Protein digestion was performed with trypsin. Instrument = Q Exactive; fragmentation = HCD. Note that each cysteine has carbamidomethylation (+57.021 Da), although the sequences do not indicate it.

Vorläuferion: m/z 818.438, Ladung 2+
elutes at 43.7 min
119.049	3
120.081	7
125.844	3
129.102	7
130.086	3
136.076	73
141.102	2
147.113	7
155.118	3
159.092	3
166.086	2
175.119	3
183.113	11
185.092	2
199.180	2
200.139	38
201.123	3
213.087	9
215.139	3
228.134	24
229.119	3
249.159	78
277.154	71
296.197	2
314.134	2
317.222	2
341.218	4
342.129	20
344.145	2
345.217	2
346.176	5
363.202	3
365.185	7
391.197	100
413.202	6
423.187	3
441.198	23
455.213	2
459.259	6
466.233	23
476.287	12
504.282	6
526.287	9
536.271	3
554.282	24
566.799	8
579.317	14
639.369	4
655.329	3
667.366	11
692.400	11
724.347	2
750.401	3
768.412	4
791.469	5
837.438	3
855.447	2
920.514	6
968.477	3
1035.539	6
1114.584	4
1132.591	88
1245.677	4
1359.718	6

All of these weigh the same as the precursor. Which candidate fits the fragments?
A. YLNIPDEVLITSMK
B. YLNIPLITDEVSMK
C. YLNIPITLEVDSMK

Result: A, YLNIPDEVLITSMK.

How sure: 0.99
Assigned peaks:
mz,ion
147.113,y1 +K
365.185,y3 +SM
466.233,y4 +T
579.317,y5 +I
692.400,y6 +L
791.469,y7 +V
920.514,y8 +E
1035.539,y9 +D
1132.591,y10 +P
566.799,y10++
1245.677,y11 +I
1359.718,y12 +N
277.154,b2 +YL
391.197,b3 +N
504.282,b4 +I
129.102,y1-H2O
130.086,y1-NH3
1114.584,y10-H2O
249.159,a2
363.202,a3
476.287,a4
185.092,int. PD-CO
200.139,int. LN-CO
201.123,int. EV-CO
213.087,int. PD
215.139,int. IT
228.134,int. LN
229.119,int. EV
341.218,int. LNI
342.129,int. PDE
344.145,int. DEV
441.198,int. PDEV
455.213,int. IPDE
554.282,int. PDEVL
667.366,int. PDEVLI
136.076,imm(Y)